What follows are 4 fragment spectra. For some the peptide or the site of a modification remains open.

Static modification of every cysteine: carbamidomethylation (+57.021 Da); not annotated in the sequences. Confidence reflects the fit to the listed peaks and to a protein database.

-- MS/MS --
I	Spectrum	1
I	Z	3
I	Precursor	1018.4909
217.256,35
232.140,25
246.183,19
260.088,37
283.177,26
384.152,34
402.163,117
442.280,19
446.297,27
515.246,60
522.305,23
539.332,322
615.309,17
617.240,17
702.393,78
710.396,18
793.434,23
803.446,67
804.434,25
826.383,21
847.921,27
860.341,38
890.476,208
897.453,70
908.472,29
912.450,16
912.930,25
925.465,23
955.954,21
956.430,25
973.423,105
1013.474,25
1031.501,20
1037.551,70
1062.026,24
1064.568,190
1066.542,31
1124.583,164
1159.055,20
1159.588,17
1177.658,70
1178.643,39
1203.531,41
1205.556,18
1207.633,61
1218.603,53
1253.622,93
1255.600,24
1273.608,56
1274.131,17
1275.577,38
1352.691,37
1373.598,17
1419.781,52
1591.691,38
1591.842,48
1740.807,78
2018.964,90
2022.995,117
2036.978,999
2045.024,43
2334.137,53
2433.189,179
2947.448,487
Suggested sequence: SGDAAIVEM[Oxidation]IPGKPMCVESFSEYPPLGR
P(correct): 0.55
Alternative assignments: SGDAAIVEMIPGKPM[Oxidation]CVESFSEYPPLGR - 0.30
Too few site-determining ions to place the modification firmly.
From protein: Elongation factor 1-alpha (eef1a1a, Q6P969)
Taxon: Danio rerio
Fragment assignments, taking the likeliest candidate:
  232.140 y2
  442.280 y4
  539.332 y5
  702.393 y6
  260.088 b3
  402.163 b5
  515.246 b6
  522.305 y5-17
  384.152 b5-18

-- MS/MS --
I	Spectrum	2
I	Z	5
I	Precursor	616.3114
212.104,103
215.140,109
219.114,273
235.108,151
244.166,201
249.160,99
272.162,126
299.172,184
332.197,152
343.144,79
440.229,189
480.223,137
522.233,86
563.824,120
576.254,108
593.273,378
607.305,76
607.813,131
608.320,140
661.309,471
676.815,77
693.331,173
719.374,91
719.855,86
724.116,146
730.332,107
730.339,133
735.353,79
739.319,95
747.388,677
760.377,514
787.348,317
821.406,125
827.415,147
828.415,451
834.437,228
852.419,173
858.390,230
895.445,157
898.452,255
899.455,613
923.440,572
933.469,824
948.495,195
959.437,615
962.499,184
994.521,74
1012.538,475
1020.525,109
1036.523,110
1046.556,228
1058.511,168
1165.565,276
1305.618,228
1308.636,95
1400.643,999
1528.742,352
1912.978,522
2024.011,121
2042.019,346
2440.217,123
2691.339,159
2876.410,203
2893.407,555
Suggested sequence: ALSDHHVYLEGTLLKPNMVTAGHACSQK
P(correct): 0.99
Share of listed intensity explained: 52%
From protein: Fructose-bisphosphate aldolase (aldoaa, Q803Q7)
Taxon: Danio rerio
Order not shown by the fragments: A1-L2, G11-L14, P16-M18, C25-K28
Fragment assignments:
  522.233 y4
  593.273 y5
  730.332 y6
  787.348 y7
  858.390 y8
  959.437 y9
  480.223 y9^2
  1058.511 y10
  1400.643 y13
  1528.742 y14
  1912.978 y18
  2042.019 y19
  2691.339 y24
  2893.407 y26
  272.162 b3
  661.309 b6
  760.377 b7
  923.440 b8
  1036.523 b9
  1165.565 b10
  2024.011 y19-18
  2876.410 y26-17
  1305.618 b12-18
  244.166 a3
  895.445 a8
  212.104 internal-PN
  215.140 internal-TL
  343.144 internal-PNM

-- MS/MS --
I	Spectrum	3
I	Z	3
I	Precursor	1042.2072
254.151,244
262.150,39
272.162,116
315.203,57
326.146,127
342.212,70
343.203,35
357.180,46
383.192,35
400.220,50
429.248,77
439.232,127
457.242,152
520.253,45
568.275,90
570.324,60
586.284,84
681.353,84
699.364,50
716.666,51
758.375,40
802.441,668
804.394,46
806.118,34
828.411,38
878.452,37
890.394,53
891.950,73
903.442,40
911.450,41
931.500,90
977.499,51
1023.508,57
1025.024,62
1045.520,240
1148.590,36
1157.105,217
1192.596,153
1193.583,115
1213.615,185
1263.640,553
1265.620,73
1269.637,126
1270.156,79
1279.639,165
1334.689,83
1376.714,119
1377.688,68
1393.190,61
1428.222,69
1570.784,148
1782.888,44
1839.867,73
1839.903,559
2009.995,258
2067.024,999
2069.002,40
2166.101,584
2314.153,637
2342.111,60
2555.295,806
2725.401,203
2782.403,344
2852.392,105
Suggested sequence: ISAAGGIELFVGGIGPDGHIAFNEPGSSLVSR
P(correct): 0.99
Share of listed intensity explained: 77%
From protein: Glucosamine-6-phosphate isomerase (gnpda2, E7F0E2)
Taxon: Danio rerio
Order not shown by the fragments: I1-A3, G13-I14, P16-D17, G18-H19, P25-V30, S31-R32
Fragment assignments:
  262.150 y2
  802.441 y8
  931.500 y9
  1045.520 y10
  1192.596 y11
  1263.640 y12
  1376.714 y13
  1570.784 y15
  1782.888 y17
  891.950 y17^2
  1839.903 y18
  2009.995 y20
  2067.024 y21
  2166.101 y22
  1157.105 y23^2
  1213.615 y24^2
  2555.295 y25
  1334.689 y26^2
  2725.401 y27
  2782.403 y28
  272.162 b3
  343.203 b4
  400.220 b5
  457.242 b6
  570.324 b7
  699.364 b8
  911.450 y18-18^2
  1025.024 y21-18^2
  1148.590 y23-17^2
  1269.637 y25-17^2
  254.151 b3-18
  439.232 b6-18
  681.353 b8-18
  315.203 a4
  429.248 a6
  357.180 internal-GGIE
  383.192 internal-IGPD
  520.253 internal-PDGHI

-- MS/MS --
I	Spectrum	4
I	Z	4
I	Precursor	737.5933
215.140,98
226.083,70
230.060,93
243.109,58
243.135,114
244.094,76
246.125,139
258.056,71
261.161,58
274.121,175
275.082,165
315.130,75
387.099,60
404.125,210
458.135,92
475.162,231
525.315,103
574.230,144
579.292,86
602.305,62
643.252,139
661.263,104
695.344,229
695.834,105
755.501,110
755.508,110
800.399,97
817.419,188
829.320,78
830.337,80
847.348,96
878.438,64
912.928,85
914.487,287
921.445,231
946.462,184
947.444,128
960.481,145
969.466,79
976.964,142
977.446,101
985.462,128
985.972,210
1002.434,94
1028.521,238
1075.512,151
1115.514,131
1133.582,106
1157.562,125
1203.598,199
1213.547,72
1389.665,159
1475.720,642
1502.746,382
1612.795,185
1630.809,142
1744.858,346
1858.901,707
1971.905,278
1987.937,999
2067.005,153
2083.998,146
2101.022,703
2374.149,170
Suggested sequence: CNEAVSWLENNQLADKEEYEHQLK
P(correct): 0.99
Share of listed intensity explained: 69%
Order not shown by the fragments: C1-N2, A14-D15, Y19-E20, H21-K24
Fragment assignments:
  525.315 y4
  817.419 y6
  946.462 y7
  1075.512 y8
  1203.598 y9
  602.305 y9^2
  1389.665 y11
  695.344 y11^2
  1502.746 y12
  1630.809 y13
  1744.858 y14
  1858.901 y15
  1987.937 y16
  2101.022 y17
  2374.149 y19
  275.082 b2
  404.125 b3
  475.162 b4
  574.230 b5
  661.263 b6
  847.348 b7
  800.399 y6-17
  1612.795 y13-18
  921.445 y15-17^2
  985.462 y16-18^2
  985.972 y16-17^2
  2083.998 y17-17
  258.056 b2-17
  387.099 b3-17
  458.135 b4-17
  643.252 b6-18
  215.140 internal-LE-28
  226.083 internal-NE-18
  243.109 internal-NQ
  243.135 internal-LE
  244.094 internal-NE
  246.125 internal-SW-28
  274.121 internal-SW
  315.130 internal-NEA

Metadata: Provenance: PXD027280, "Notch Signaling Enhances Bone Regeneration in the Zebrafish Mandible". Taxon: Danio rerio. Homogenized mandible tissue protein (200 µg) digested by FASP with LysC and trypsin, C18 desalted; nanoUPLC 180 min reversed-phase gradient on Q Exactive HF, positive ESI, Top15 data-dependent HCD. Proteins were cut into peptides with trypsin. Mass spectrometer used: Q Exactive HF. Fragment m/z values are singly charged equivalents where a charge could be assigned, and as recorded otherwise.